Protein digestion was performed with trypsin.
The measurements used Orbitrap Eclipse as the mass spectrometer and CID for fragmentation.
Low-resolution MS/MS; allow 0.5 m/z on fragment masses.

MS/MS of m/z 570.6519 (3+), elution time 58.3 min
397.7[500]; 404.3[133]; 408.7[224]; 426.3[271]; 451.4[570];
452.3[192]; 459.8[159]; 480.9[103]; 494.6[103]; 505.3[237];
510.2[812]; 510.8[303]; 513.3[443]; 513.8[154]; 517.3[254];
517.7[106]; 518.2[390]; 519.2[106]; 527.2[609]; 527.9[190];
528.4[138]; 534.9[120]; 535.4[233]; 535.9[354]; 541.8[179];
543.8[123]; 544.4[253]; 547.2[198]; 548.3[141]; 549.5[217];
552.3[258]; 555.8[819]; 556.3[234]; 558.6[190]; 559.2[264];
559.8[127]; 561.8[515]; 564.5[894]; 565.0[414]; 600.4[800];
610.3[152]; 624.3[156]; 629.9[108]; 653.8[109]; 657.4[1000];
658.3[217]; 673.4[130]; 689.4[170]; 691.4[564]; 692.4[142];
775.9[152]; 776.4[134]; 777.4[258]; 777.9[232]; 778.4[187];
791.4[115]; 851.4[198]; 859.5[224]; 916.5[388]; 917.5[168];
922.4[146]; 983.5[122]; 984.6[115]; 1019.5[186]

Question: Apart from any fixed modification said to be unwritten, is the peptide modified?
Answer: Yes, list a TMTpro tag on the N-terminus.

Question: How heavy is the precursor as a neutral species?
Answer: (m/z − 1.00728) × 3 = 1708.934 Da.

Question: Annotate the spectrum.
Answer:
y8 2+ 397.7
y4 or b1 404.3
y9 2+ 426.3
b2 505.3
y11 2+ 510.2
b7-H2O 2+ 518.2
b7 2+ 527.2
b8 2+ 555.8
precursor-H2O 3+ 565.0
y6 600.4
y13 2+ or b10 2+ 653.8
y7 657.4
y7 13C 658.3
b3-H2O 673.4
b11 2+ 689.4
b3 691.4
b3 13C 692.4
y9 851.4
b5 859.5
b6 916.5
b6 13C 917.5
y10 922.4
y11 1019.5

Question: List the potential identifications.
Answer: (tmtpro)-VTWPAGHGPVAGTR (secure, 99%)